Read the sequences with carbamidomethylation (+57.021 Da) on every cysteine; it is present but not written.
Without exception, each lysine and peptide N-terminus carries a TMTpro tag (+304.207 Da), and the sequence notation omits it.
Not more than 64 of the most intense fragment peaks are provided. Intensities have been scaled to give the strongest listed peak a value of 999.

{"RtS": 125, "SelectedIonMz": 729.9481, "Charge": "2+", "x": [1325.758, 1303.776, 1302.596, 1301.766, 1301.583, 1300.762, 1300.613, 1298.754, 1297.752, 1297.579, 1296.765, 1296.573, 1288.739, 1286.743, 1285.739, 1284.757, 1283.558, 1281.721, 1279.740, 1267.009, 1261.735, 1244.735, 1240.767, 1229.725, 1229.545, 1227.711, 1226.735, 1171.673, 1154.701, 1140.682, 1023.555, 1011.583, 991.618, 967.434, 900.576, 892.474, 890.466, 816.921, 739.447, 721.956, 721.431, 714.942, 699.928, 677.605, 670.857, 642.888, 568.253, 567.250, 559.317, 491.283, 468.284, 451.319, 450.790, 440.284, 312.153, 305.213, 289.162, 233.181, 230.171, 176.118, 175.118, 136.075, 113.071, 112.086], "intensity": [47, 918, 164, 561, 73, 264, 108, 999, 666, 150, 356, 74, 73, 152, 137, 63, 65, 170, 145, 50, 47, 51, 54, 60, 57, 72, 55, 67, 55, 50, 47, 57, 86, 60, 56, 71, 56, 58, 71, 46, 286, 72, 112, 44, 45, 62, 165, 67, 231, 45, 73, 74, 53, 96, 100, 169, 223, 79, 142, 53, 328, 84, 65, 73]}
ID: YKPSSLR
ID confidence: moderate, 80%
Could also be: another sequence or form [very low, 20%]
Observed mass: 1457.882 Da
Peak assignments: y1 175.118, precursor-NH3^2 721.431, y5 559.317, tag ion 305.213, a1 440.284, y6 991.618, immonium Y 136.075, immonium R-NH3 112.086, b6^2 642.888, b2 900.576

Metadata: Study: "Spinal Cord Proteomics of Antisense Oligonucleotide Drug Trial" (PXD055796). Organism(s): Homo sapiens. Recorded for this sample: run type: fraction series; material: spinal cord tissue; extract: high-pH reversed-phase peptide fraction; fraction: 23. Digestion: trypsin. Fragment spectra were generated by HCD and measured on Orbitrap Astral.